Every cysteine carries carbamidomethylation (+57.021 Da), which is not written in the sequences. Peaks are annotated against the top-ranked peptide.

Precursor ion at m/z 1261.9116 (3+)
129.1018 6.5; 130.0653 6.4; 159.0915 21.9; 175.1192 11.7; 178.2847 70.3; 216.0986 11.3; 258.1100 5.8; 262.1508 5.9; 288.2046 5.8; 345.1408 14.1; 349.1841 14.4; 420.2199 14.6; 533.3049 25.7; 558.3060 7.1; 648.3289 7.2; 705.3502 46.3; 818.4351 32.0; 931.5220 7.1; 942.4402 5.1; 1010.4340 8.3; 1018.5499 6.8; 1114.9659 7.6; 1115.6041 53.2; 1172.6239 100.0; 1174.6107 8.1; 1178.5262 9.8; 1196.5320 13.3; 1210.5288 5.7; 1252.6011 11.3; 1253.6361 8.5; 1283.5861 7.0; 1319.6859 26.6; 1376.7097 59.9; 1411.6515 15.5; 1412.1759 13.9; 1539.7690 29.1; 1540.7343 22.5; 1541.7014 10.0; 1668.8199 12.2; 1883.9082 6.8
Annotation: {"y1 +R": 175.1192, "y2 +S": 262.1508, "y3 +S": 349.1841, "y4 +A": 420.2199, "y5 +L": 533.3049, "y6 +D": 648.3289, "y7 +G": 705.3502, "y8 +L": 818.4351, "y9 +L": 931.5220, "y10 +S": 1018.5499, "y11 +P": 1115.6041, "y11^2": 558.3060, "y12 +G": 1172.6239, "y13 +F": 1319.6859, "y14 +G": 1376.7097, "y15 +Y": 1539.7690, "y16 +E": 1668.8199, "y18 +SQ": 1883.9082, "b9": 1010.4340, "b11 +SV": 1196.5320, "b11-18": 1178.5262, "int(SQ)": 216.0986, "int(EQ)": 258.1100, "int(SQE)": 345.1408, "imm. W": 159.0915}
Ranked matches: {"GSWEQDLGHSVSQESSWSQEYGFGPSLLGDLASSR": "near certain, 99%"}
Precursor error: +1.2 ppm
Bond coverage: 19 of 34
Source protein: SURP and G-patch domain-containing protein 2 (Sugp2, Q8CH09)
Location: 139-173
Protein's organism: Mus musculus
Precursor neutral mass: 3782.713 Da

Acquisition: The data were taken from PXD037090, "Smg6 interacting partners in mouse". The sample originates from Mus musculus. The sample: material: chromatoid body from testis; genotype: control (Smg6 floxed, Ngn3-Cre negative); extract: DDX4 immunoprecipitation (chromatoid body isolation). The digesting enzyme was trypsin. Recorded with HCD fragmentation (instrument: LTQ Orbitrap Elite).